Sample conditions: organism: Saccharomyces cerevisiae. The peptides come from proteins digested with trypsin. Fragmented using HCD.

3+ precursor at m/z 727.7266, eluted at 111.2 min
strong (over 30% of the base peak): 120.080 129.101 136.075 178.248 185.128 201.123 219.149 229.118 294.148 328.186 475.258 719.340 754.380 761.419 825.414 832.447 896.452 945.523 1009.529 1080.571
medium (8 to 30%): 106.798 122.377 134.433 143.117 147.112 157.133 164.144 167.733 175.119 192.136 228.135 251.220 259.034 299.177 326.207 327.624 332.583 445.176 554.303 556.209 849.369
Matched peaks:
ion	m/z
y1 +K	147.112
y2 +M(+15.99)	294.148
y4 +FL	554.303
y6 +AE	754.380
y7 +A	825.414
y8 +A	896.452
y9 +L	1009.529
y10 +A	1080.571
b2 +DI	229.118
b3 +V	328.186
b4 +F	475.258
y1-H2O	129.101
y7-CH4SO	761.419
a2	201.123
internal LA-CO	157.133
internal LA	185.128
internal VQ	228.135
immonium F	120.080
Candidate: DIVFVQQTGLALAAAEFLM(+15.99)K
Match probability: 99%
Modified residues: oxidation on M19; Chemical formula: C100H161N23O29S; Monoisotopic mass: 2180.1551 Da; Precursor error: +1.3 ppm; Matched intensity: 59%; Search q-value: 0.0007; Measured neutral mass: 2180.158 Da; Order not fixed by the main ion series: D1-I2, V5-L10, A15-E16, F17-L18